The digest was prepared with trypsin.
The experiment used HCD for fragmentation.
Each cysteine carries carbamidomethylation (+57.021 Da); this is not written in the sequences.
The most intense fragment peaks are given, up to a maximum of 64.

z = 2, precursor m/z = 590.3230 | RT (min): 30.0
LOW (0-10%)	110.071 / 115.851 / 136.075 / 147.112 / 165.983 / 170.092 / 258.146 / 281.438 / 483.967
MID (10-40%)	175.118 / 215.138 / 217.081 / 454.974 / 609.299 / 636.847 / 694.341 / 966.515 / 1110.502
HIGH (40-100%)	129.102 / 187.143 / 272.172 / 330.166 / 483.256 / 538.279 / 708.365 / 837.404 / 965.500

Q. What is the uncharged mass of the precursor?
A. M = (m/z − 1.00728) × 2 = 1178.631 Da.

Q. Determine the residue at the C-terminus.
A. Residue: arginine (R).

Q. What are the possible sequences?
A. {"TIKEVAEAYR": "very high, 99%"}

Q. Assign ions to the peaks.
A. 136.08 is Imm-Y | 175.12 is y1 | 187.14 is a2 | 215.14 is b2 | 258.15 is int(KE) | 483.26 is y8^2 | 609.30 is y5 | 708.37 is y6 | 837.40 is y7 | 965.50 is y8

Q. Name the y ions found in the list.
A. y1, y5, y6, y7 and y8.

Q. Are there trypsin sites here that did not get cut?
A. The peptide has 1, after K3.

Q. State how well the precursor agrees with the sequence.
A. The error is +1.6 ppm relative to the theoretical m/z of 590.3220.